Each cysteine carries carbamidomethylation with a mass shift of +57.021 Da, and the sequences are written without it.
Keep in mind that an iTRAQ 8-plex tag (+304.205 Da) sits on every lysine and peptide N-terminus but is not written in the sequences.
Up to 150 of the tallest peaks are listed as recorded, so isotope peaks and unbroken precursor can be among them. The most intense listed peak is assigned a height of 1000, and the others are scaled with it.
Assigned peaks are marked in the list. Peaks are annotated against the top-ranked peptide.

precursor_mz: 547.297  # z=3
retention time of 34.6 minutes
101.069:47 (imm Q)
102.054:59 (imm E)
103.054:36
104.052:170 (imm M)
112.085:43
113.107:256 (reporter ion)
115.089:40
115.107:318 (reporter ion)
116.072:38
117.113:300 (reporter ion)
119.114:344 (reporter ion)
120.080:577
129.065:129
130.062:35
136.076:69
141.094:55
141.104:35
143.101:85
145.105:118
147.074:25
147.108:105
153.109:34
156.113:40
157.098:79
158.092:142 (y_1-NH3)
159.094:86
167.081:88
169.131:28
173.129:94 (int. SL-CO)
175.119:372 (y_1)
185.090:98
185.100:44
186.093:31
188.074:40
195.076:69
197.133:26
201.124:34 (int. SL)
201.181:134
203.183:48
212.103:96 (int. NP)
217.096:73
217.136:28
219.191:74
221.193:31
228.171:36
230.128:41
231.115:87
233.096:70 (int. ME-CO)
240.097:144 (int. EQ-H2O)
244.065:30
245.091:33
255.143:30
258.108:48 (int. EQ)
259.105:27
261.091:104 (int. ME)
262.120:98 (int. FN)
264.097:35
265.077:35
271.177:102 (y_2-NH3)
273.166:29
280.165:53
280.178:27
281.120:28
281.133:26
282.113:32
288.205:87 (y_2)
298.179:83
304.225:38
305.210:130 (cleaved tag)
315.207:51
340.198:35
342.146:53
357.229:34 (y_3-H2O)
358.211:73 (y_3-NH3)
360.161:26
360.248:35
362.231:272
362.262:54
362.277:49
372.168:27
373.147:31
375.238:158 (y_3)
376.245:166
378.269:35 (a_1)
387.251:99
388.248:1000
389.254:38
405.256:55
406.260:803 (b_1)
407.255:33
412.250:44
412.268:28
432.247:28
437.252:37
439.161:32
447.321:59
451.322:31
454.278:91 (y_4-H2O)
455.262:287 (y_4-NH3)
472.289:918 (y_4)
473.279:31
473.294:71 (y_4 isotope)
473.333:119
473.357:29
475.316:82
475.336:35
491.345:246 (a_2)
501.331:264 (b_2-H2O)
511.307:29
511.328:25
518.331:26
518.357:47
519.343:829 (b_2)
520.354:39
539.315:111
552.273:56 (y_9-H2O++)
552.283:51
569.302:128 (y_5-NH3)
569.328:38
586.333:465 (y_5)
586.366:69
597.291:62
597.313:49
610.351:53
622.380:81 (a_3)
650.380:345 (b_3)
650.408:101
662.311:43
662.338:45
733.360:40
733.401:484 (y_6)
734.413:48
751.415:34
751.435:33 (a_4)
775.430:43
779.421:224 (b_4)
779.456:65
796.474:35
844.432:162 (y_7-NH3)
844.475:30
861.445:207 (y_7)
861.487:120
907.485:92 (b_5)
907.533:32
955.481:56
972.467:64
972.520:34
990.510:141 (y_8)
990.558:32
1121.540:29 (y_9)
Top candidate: TIMEQFNPSLR
Posterior probability: 99%
Modifications: only the fixed ones | Molecular formula: C65[13C]7H118N19[15N]O21S | Calculated monoisotopic mass: 1638.8706 Da | Matched intensity: 57% | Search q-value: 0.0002 | From protein: BAR/IMD domain-containing adapter protein 2 (BAIAP2, A0ABI7ZSN9) | Position in protein: 19-29 | Species: Felis catus | Observed mass: 1638.869 Da

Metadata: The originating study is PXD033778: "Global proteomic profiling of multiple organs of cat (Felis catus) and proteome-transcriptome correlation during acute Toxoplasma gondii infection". Material from Felis catus was analysed. Sample conditions: time: 7 days post-infection. Digestion of the proteins employed trypsin. For these measurements the instrument was TripleTOF 5600.